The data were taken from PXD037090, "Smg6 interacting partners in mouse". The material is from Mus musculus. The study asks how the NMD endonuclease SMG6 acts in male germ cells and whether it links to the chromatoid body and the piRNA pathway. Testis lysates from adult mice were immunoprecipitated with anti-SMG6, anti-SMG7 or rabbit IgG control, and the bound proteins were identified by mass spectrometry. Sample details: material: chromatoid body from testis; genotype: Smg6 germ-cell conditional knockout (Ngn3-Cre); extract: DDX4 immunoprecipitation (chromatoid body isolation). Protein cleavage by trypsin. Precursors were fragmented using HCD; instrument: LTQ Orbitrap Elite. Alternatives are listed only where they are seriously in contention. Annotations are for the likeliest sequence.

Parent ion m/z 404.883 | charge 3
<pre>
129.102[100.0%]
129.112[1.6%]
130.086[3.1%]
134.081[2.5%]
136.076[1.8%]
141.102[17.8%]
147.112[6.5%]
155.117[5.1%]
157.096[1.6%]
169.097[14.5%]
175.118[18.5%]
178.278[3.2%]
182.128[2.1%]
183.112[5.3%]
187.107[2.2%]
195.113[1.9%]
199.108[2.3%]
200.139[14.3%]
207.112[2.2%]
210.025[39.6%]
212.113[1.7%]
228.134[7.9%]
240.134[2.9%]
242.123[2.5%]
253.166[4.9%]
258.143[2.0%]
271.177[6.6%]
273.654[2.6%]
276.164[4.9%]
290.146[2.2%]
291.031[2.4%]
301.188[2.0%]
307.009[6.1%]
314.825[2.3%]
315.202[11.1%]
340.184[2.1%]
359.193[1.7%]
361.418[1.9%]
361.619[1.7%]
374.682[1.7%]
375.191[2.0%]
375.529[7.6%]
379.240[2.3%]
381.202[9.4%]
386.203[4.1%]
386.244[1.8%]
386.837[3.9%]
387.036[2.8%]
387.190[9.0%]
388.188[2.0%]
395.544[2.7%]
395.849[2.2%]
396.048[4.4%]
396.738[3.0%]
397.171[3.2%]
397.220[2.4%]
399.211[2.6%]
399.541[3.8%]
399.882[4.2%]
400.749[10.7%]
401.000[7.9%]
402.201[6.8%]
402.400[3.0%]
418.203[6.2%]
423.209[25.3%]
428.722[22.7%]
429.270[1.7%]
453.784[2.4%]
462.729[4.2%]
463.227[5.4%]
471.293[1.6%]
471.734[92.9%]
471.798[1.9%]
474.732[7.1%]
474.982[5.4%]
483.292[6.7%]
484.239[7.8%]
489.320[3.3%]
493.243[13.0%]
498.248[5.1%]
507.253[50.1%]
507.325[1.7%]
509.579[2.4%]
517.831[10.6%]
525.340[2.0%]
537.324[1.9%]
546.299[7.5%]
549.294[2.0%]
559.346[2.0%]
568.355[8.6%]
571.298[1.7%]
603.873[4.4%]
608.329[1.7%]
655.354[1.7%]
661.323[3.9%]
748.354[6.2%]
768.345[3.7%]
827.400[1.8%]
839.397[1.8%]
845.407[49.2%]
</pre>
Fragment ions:
- immonium R, 129.112
- int(AP-CO), 141.102
- int(AP), 169.097
- y1+, 175.118
- b2-H2O+, 182.128
- b2-NH3+, 183.112
- int(PP), 195.113
- b2+, 200.139
- b3-H2O+, 253.166
- b3+, 271.177
- y4++, 273.654
- y2+, 290.146
- y8+++, 314.825
- y6++, 374.682
- y10+++, 381.202
- int(PPSD), 397.171
- y3+, 418.203
- y7++, 423.209
- y8-H2O++, 462.729
- y8++, 471.734
- y9-H2O++, 498.248
- y9++, 507.253
- y4+, 546.299
- y10++, 571.298
- y5+, 661.323
- y6+, 748.354
- y7-H2O+, 827.400
- y7+, 845.407
First choice: AKAPPSDKQDR
Probability correct: 0.99
Chemical formula: C50H85N17O18; Calculated mass: 1211.6258 Da; Protein: Heat shock 70 kDa protein 4L (Hspa4l, P48722); Organism: Mus musculus; Precursor neutral mass: 1211.627 Da